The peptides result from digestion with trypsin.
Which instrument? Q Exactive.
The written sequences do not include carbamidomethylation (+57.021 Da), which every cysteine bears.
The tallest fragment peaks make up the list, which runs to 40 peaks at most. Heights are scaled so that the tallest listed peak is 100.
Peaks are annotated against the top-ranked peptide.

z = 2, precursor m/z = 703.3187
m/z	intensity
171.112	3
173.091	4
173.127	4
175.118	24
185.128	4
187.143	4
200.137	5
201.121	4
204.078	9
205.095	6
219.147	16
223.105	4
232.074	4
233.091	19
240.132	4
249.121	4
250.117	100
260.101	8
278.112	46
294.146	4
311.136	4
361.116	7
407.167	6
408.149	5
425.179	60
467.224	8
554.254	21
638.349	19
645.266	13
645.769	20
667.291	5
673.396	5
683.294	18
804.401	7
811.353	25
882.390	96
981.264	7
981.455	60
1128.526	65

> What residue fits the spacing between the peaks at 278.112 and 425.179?
That is a gap of 147.067, so it matches phenylalanine (F) (residue mass 147.068).

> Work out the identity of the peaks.
175.118 = y1, 467.224 = y3, 554.254 = y4, 683.294 = y5, 811.353 = y6, 882.390 = y7, 981.455 = y8, 1128.526 = y9, 278.112 = b2, 425.179 = b3, 260.101 = b2-H2O, 407.167 = b3-H2O, 408.149 = b3-NH3, 250.117 = a2, 171.112 = int. VA, 311.136 = int. YF

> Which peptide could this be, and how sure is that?
NYFVAQESYER 0.90

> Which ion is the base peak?
The annotation at m/z 250.117 is a2, which stands for the first 2 residues (NY), charge 1+, minus CO.

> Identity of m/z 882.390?
The peak at m/z 882.390 belongs to y7, i.e. the last 7 residues (AQESYER), charge 1+.